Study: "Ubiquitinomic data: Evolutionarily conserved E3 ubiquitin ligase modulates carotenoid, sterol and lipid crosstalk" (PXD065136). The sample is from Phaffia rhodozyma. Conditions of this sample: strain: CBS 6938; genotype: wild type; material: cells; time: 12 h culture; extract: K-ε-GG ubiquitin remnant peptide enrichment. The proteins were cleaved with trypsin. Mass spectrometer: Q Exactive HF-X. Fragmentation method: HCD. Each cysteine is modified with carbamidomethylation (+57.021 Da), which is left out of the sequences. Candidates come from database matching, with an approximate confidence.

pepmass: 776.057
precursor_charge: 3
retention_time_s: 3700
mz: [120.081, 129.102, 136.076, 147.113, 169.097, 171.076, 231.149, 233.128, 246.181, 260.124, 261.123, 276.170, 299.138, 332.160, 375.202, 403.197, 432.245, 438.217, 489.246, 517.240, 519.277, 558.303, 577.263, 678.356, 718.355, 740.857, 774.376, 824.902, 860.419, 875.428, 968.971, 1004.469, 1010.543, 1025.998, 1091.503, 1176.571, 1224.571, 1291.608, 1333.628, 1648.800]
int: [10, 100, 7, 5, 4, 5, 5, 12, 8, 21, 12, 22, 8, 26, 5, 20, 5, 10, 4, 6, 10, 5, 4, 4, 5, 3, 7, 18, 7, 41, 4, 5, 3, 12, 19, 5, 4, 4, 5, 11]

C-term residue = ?
Residue: lysine (K).

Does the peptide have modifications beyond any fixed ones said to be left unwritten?
Modified: yes (a diglycine remnant of ubiquitin on K10).

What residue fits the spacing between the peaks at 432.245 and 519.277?
The spacing of 87.032 matches serine (S), whose residue mass is 87.032.

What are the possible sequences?
FKPYAAPAFK(gg)SEPCVSGEVK
Posterior probability: 99%

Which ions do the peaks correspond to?
120.081 = F immonium | 129.102 = y1-18 | 136.076 = Y immonium | 147.113 = y1 | 169.097 = int. AP | 233.128 = int. PY-28 | 246.181 = y2 | 261.123 = int. PY | 276.170 = b2 | 332.160 = int. PYA | 403.197 = int. PYAA | 432.245 = y4 | 438.217 = y8^2 | 519.277 = y5 | 558.303 = int. PAFK(gg) | 678.356 = b6 | 740.857 = y12^2 | 774.376 = int. PAFK(gg)SE | 824.902 = y14^2 | 860.419 = y15^2 | 875.428 = y8 | 1004.469 = y9 | 1025.998 = y18^2 | 1091.503 = y10 | 1333.628 = y11 | 1648.800 = y14

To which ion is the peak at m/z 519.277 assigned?
The annotation at m/z 519.277 is y5, which stands for the last 5 residues (SGEVK), charge 1+.

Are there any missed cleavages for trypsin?
No, none.